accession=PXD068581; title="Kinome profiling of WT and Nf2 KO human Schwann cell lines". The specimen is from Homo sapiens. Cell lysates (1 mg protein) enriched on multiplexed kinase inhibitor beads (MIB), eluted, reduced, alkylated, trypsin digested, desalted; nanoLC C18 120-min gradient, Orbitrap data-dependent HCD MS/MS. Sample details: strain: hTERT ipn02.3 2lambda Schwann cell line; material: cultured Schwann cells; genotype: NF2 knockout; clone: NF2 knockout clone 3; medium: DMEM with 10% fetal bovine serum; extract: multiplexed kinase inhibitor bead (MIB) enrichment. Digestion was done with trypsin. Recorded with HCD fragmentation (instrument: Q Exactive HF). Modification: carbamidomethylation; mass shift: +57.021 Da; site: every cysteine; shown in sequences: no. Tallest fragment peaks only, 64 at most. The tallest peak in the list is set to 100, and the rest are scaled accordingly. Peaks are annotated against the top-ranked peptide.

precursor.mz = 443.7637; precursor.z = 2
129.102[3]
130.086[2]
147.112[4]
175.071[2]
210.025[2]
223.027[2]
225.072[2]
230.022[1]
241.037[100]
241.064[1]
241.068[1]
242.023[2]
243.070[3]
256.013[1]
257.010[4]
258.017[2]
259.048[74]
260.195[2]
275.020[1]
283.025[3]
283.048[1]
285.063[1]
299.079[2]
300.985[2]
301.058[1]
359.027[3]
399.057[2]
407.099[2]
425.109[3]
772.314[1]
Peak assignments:
147.112 → y1
260.195 → y2
129.102 → y1-H2O
130.086 → y1-NH3
Ranking:
1. PTSEVLLK (about even)
Neutral mass: 885.513 Da